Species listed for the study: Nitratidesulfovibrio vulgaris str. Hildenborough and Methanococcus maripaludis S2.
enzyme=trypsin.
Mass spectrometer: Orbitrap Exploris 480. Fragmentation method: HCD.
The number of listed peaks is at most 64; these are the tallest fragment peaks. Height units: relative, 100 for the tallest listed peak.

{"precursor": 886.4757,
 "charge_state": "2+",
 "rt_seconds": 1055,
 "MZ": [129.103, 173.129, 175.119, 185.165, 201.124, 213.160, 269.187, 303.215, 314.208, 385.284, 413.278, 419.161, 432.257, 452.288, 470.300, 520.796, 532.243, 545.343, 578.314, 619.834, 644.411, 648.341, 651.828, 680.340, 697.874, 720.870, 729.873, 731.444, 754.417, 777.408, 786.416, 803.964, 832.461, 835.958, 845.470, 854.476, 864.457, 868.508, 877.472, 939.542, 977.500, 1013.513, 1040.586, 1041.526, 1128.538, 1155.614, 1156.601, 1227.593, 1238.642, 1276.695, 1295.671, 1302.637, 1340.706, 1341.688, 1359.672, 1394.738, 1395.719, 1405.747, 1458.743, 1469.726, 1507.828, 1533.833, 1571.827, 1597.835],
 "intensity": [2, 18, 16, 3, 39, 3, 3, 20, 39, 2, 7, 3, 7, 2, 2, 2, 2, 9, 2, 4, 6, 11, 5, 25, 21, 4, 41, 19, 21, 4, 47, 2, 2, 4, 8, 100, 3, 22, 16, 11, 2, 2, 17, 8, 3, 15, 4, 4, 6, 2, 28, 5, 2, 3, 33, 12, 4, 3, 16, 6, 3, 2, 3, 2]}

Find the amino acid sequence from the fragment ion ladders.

With m/z 886.4757 and charge 2+, the precursor has a neutral mass of 1770.937 Da.

y series, read from the C-terminus, starting from water plus a proton (19.018):
y1 175.119: +156.101 = R
y2 303.215: +128.096 = K
y3 432.257: +129.042 = E
y4 545.343: +113.086 = L/I
y5 644.411: +99.068 = V
y6 731.444: +87.033 = S
y7 868.508: +137.064 = H
y8 939.542: +71.034 = A
y9 1040.586: +101.044 = T
y10 1155.614: +115.028 = D
y12 1359.672: +204.058 = maybe C + T, or G + M(+15.99); order not shown
y13 1458.743: +99.071 = V
y14 1571.827: +113.084 = L/I
Remainder from the last y ion to MH+: 200.12 = maybe L/I + S, or T + V; order not shown

b ladder (N-terminus first), start = proton (1.007):
b2 201.124: +200.117 = maybe L/I + S, or T + V; order not shown
b3 314.208: +113.084 = L/I
b4 413.278: +99.070 = V
b5 470.300: +57.022 = G
b(n) 1128.538: +658.238 = a stretch of undetermined residues
b(n) 1469.726: +341.188 = a stretch of undetermined residues
b(n) 1597.835: +128.109 = K
MH+ less water exceeds the last b ion by 156.10, corresponding to R

Given the precursor mass, the b ion at 470.300 and the y ion at 1155.614 break bonds that are 147.04 apart: M(+15.99)

That gives [gap 200.117]LVGM[+15.9949]DTAHSVLEKR; these steps do not settle the rest. Any L could be I.

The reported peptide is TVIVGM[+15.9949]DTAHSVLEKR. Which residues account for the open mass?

- TV: calculated 200.116, observed 200.117
Its calculated mass is 1770.930 Da, and the precursor gives 1770.937.

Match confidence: firm, 99%
Peak identities:
854.48 precursor-CH4SO^2
786.42 y14^2
729.87 y13^2
314.21 b3
201.12 b2
1359.67 y12
1295.67 y12-CH4SO
680.34 y12^2
868.51 y7
697.87 y13-CH4SO^2
754.42 y14-CH4SO^2
303.22 y2
731.44 y6
173.13 a2
1040.59 y9
877.47 precursor-H2O^2
1458.74 y13
175.12 y1
1155.61 y10
1394.74 y13-CH4SO
648.34 y12-CH4SO^2
939.54 y8
545.34 y4
432.26 y3
413.28 b4
1469.73 b14
644.41 y5
651.83 y11^2
777.41 y14-H2O^2
835.96 y15^2
619.83 y11-CH4SO^2
720.87 y13-H2O^2
213.16 int(VI)
1507.83 y14-CH4SO
1128.54 b11
1571.83 y14
185.17 int(VI-CO)
419.16 int(VGM[+15.9949]D)
470.30 b5
1533.83 b15-CH4SO
1597.84 b15
520.80 y9^2
385.28 a4
452.29 b5-H2O
578.31 y10^2
1276.70 b13-CH4SO